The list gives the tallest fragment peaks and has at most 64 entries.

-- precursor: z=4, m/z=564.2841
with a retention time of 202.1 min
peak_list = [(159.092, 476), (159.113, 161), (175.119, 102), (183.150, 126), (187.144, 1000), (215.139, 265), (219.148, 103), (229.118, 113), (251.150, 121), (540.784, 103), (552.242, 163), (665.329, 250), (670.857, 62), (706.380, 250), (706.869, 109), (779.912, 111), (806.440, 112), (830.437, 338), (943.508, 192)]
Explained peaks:
ion	m/z
y8	806.440
y9	943.508
y10 2+	540.784
y12 2+	670.857
y13 2+	706.380
y14 2+	779.912
y15 2+	830.437
b2	215.139
a2	187.144
int(LH)	251.150
Putative peptide: TLYGC(cam)TFAFLHHGIGEFGVK, strong, 90%
Mods: carbamidomethylation on C5; Calculated mass: 2253.1041 Da; Precursor mass error: +1.4 ppm; Matched intensity: 61%; Cleavages seen: 8 of 19; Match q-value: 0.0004; Precursor neutral mass: 2253.107 Da

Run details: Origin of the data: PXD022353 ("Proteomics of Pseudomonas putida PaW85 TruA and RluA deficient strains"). The sample was obtained from Pseudomonas putida KT2440. Recorded for this sample: strain: PaW85 (KT2440 isogenic); material: whole cells; genotype: wild type; medium: M9 glucose + casamino acids; time: mid-log phase. Enzyme: trypsin. The spectra were recorded on LTQ Orbitrap XL.